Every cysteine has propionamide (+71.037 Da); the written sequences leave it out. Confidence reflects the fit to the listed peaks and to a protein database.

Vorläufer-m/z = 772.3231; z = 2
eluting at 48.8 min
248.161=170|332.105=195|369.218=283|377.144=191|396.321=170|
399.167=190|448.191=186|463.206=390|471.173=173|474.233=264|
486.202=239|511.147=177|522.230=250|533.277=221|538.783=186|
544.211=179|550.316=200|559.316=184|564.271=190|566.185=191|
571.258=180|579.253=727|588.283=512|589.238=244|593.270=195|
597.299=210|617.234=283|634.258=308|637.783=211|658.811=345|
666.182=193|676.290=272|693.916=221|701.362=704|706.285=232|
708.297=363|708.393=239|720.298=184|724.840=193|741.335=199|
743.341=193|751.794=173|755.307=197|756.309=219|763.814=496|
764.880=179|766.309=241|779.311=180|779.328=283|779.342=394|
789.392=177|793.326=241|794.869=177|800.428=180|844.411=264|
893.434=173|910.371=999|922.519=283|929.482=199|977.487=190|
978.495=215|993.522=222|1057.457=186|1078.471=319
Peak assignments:
522.230 → y(5)
579.253 → y(6)
708.297 → y(7)
779.342 → y(8)
910.371 → y(9)
634.258 → b(5)
617.234 → b(5)-NH3
763.814 → precursor-NH3^2
377.144 → int. DNF
Assignment: WADNFMAEGCGGSK
Conf.: 90%
Modifications: only the fixed ones; Calculated monoisotopic mass: 1542.6231 Da; Cleavages seen: 5 of 13; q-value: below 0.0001; From protein: Solute carrier family 35 member F6 (SLC35F6, Q8N357); Residues: 27-40; Protein's organism: Homo sapiens; Neutral mass: 1542.632 Da; Order taken from the database: W1-F5, C10-K14

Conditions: The sample originates from Homo sapiens. Sample details: material: cerebral cortex; clinical group: chronic traumatic encephalopathy; extract: sarkosyl-insoluble fraction. Digestion: trypsin. Acquisition was done on timsTOF Pro.